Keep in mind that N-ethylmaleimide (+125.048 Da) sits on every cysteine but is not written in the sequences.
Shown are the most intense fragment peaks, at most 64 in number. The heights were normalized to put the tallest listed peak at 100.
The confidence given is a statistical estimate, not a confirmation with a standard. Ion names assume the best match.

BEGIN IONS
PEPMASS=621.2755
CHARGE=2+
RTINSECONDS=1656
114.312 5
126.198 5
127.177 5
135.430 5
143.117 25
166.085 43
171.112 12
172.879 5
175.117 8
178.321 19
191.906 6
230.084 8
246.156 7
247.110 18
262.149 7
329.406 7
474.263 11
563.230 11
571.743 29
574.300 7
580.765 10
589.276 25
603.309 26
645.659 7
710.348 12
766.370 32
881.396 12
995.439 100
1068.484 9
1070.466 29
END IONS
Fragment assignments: y1 (175.117); y2 (246.156); y4 (474.263); y5 (603.309); y6 (766.370); y7 (881.396); y8 (995.439); y9++ (571.743); b2 (247.110); y9-NH3++ (563.230); precursor-CH4SO++ (589.276); int(VA-CO) (143.117); int(VA) (171.112)
Plausible peptides:
1. VM[Oxidation]NDYEEVAR (secure)
Formula: C51H80N14O20S
Theoretical neutral mass: 1240.5394 Da
Precursor mass error: -2.4 ppm
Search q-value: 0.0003
Observed mass: 1240.536 Da
Residues the ladder does not order: E7-V8

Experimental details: The study covers Yarrowia lipolytica and Rhodotorula toruloides. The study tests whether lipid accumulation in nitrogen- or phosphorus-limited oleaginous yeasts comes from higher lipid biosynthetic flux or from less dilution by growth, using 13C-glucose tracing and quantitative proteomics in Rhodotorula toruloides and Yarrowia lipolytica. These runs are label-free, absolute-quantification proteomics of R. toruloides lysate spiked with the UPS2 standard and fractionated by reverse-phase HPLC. Sample conditions: strain: IFO0880; material: cells; method: label-free data-dependent acquisition, Orbitrap Fusion Lumos. The proteins had been digested by trypsin. For these spectra the fragmentation method was HCD.